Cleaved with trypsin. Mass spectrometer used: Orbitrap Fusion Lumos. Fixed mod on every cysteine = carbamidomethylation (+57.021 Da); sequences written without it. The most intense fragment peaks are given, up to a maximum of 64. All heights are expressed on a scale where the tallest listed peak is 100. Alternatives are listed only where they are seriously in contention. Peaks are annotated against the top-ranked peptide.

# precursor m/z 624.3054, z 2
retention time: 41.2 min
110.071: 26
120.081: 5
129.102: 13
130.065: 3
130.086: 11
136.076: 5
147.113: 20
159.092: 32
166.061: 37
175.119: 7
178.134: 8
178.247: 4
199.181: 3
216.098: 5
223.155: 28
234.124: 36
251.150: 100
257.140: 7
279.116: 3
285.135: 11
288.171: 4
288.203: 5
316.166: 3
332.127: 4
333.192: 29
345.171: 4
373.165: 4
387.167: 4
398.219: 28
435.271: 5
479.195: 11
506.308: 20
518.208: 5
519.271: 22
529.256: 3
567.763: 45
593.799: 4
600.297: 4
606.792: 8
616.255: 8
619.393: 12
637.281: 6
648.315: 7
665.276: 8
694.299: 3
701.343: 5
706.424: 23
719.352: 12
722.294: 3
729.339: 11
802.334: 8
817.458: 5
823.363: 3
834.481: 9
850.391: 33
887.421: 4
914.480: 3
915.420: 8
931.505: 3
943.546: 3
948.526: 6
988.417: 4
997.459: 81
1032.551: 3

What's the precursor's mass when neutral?
1246.596 Da, obtained as 2 × (m/z − 1.00728).

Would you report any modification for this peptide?
No modification to report.

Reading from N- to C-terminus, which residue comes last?
Lysine [K].

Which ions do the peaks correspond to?
y1 = 147.113; y2 = 333.192; y3 = 519.271; y4 = 648.315; y5 = 719.352; y6 = 850.391; y7 = 997.459; y8 2+ = 567.763; b2 = 251.150; b3 = 398.219; b4 = 529.256; b5 = 600.297; b6 = 729.339; b7 = 915.420; y1-H2O = 129.102; y1-NH3 = 130.086; y2-NH3 = 316.166; y5-H2O = 701.343; a2 = 223.155; a7 = 887.421; int(HF-CO) = 257.140; int(FM) = 279.116; int(HF) = 285.135; int(MAE) = 332.127; int(WW-CO) = 345.171; int(WW) = 373.165; int(AEW) = 387.167; int(FMAE) = 479.195; int(MAEW) = 518.208; H immonium = 110.071; F immonium = 120.081; W immonium = 159.092

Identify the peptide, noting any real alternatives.
LHFMAEWWK
Posterior probability: 99%

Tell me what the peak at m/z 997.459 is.
The peak at m/z 997.459 is assigned to y7, which represents the last 7 residues (FMAEWWK), charge 1+.

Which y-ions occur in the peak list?
y1, y2, y3, y4, y5, y6, y7 and y8.